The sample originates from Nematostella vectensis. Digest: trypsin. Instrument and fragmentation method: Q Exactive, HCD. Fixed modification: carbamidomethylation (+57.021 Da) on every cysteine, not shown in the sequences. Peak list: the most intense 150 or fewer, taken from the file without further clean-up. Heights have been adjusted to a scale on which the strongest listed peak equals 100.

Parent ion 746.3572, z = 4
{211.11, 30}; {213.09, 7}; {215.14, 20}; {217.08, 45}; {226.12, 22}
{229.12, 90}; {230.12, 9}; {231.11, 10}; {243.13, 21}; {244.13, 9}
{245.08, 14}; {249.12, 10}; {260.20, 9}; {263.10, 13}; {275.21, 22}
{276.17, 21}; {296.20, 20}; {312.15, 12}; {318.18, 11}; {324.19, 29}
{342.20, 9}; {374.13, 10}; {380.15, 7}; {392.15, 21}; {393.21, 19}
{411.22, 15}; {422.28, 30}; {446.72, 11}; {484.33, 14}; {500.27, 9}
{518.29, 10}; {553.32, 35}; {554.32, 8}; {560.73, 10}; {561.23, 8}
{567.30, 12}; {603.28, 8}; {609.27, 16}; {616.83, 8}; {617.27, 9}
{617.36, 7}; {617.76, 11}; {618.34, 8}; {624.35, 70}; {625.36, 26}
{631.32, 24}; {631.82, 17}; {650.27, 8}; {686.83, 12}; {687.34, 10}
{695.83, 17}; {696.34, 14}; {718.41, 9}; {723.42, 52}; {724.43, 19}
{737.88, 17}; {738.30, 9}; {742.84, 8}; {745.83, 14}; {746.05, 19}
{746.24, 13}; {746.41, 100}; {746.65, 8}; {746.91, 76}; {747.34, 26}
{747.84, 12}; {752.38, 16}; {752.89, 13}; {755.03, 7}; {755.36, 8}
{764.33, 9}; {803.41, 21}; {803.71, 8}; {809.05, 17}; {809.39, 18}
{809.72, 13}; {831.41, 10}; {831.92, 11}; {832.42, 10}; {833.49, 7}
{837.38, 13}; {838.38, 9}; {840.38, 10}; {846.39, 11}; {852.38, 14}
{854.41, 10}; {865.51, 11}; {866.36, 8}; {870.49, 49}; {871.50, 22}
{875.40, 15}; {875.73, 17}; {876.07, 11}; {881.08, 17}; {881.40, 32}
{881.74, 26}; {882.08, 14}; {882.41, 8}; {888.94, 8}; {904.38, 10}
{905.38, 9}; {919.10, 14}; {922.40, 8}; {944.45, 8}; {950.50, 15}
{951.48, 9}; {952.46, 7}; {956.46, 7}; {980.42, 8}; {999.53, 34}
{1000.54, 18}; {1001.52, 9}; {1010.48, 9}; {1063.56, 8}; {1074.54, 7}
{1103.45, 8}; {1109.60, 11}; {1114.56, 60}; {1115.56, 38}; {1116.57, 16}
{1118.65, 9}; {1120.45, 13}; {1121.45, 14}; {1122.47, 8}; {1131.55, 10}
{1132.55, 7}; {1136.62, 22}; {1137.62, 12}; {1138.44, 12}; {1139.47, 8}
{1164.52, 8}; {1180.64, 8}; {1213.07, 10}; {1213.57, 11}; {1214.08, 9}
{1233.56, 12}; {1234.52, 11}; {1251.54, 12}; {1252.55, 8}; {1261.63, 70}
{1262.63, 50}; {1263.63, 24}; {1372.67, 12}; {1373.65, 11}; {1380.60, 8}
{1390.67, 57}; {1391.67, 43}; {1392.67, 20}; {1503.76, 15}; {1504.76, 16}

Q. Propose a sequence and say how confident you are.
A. EVISEYDKDQNGTIEFDEFVAMFKK
Confidence: secure, 99%
Other contenders: none close

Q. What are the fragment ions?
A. 229.12 (b2+) | 624.35 (y5+) | 1261.63 (y10+) | 1114.56 (y9+) | 1390.67 (y11+) | 723.42 (y6+) | 1262.63 (y10+ iso1) | 870.49 (y7+) | 217.08 (int(SE)) | 1391.67 (y11+ iso1) | 1115.56 (y9+ iso1) | 553.32 (y4+) | 999.53 (y8+) | 422.28 (y3+) | 211.11 (b2-H2O+) | 324.19 (b3-H2O+) | 625.36 (y5+ iso1) | 1263.63 (y10+ iso2) | 631.32 (y10++) | 871.50 (y7+ iso1) | 275.21 (y2+) | 392.15 (int(EFD)) | 243.13 (int(IE)) | 276.17 (int(FK)) | 215.14 (int(TI)) | 1392.67 (y11+ iso2) | 724.43 (y6+ iso1) | 809.39 (y20+++ iso1) | 631.82 (y10++ iso1) | 881.08 (y22+++) | 809.05 (y20+++) | 695.83 (y11++) | 1116.57 (y9+ iso2) | 1504.76 (y12+ iso1) | 752.38 (y12++) | 1503.76 (y12+) | 411.22 (b4-H2O+) | 696.34 (y11++ iso1) | 245.08 (int(DE)) | 852.38 (b15-H2O++) | 263.10 (int(FD)) | 752.89 (y12++ iso1) | 1372.67 (y11-H2O+) | 686.83 (y11-H2O++) | 318.18 (int(FVA)) | 1373.65 (y11-NH3+) | 1213.57 (y20++ iso1) | 831.92 (y14++ iso1) | 687.34 (y11-H2O++ iso1) | 831.41 (y14++) | 374.13 (int(EFD-H2O)) | 1213.07 (y20++) | 1131.55 (y19++) | 832.42 (y14++ iso2) | 1214.08 (y20++ iso2) | 500.27 (y8++) | 244.13 (int(DK)) | 342.20 (b3+) | 230.12 (b2+ iso1) | 554.32 (y4+ iso1) | 952.46 (y16++) | 380.15 (int(SEY))

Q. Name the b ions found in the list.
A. b2 and b3.

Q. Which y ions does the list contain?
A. y2, y3, y4, y5, y6, y7, y8, y9, y10, y11, y12, y14, y16, y19, y20 and y22.